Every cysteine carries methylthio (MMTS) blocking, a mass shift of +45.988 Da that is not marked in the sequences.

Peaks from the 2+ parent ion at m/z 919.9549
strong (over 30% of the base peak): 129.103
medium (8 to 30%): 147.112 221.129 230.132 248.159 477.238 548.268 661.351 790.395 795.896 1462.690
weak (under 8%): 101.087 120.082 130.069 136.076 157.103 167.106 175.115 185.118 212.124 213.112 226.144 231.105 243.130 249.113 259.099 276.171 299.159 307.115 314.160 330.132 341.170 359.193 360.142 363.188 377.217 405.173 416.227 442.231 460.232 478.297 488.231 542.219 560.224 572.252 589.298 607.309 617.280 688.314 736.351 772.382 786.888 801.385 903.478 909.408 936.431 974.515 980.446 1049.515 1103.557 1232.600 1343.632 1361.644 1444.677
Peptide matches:
* TFKTEEEAIELANDTK (99%)
Theoretical neutral mass: 1837.8945 Da
Mass error: +0.4 ppm
Matched intensity: 70%
Cleavages seen: 13 of 15
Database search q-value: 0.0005
Measured neutral mass: 1837.895 Da
Stretches of unproven order: T1-F2, A12-N13
Fragment ions: 147.112 y1; 248.159 y2; 363.188 y3; 548.268 y5; 661.351 y6; 790.395 y7; 903.478 y8; 974.515 y9; 1103.557 y10; 1232.600 y11; 1361.644 y12; 1462.690 y13; 795.896 y14 2+; 377.217 b3; 607.309 b5; 736.351 b6; 936.431 b8; 1049.515 b9; 129.103 y1-H2O; 772.382 y7-H2O; 1343.632 y12-H2O; 1444.677 y13-H2O; 786.888 y14-H2O 2+; 589.298 b5-H2O; 221.129 a2; 276.171 int(FK); 330.132 int(EEA); 359.193 int(KTE); 360.142 int(TEE); 488.231 int(KTEE); 120.082 F immonium

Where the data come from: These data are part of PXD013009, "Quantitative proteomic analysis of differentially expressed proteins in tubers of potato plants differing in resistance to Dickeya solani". Sample from Solanum tuberosum. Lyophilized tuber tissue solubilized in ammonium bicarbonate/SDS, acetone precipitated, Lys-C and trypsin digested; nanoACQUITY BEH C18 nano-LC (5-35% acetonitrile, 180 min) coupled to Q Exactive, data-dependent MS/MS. Sample details: material: tuber tissue. Enzyme: trypsin. MS used: Q Exactive.